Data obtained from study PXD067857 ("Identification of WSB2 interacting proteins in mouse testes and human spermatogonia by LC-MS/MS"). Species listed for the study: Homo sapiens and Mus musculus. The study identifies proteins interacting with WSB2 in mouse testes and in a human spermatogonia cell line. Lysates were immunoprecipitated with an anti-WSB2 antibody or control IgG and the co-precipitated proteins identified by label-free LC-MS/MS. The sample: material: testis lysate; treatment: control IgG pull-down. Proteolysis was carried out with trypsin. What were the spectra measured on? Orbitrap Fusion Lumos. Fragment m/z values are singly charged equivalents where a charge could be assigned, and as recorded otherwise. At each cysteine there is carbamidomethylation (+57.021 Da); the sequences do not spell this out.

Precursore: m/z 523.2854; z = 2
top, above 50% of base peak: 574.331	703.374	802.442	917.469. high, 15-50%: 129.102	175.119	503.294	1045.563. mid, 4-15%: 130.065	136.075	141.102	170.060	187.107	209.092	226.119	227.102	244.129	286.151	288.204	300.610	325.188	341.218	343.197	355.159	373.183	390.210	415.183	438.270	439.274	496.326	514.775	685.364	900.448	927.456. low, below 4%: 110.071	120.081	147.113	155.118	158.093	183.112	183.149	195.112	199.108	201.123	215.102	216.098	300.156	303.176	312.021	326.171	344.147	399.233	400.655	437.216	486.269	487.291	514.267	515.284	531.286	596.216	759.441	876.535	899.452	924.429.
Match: KDVEALSQR
Certainty: 99%
Molecular formula: C43H76N14O16; Calculated monoisotopic mass: 1044.5564 Da; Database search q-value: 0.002; Protein match: Myosin-10 (Myh10, Q61879); Position in protein: 1399-1407; Protein's organism: Mus musculus; Termini: one end was not made by the enzyme
Annotated peaks: {"175.12": "y1", "303.18": "y2", "390.21": "y3", "503.29": "y4", "574.33": "y5", "703.37": "y6", "802.44": "y7", "917.47": "y8", "244.13": "b2", "343.20": "b3", "158.09": "y1-NH3", "286.15": "y2-NH3", "373.18": "y3-NH3", "486.27": "y4-NH3", "685.36": "y6-H2O", "899.45": "y8-H2O", "900.45": "y8-NH3", "226.12": "b2-H2O", "227.10": "b2-NH3", "325.19": "b3-H2O", "326.17": "b3-NH3", "514.78": "precursor-NH3²⁺", "1045.56": "precursor", "183.11": "int. LS-H2O", "187.11": "int. DV-CO", "201.12": "int. LS", "215.10": "int. DV", "216.10": "int. SQ", "300.16": "int. VEA", "344.15": "int. DVE", "415.18": "int. DVEA"}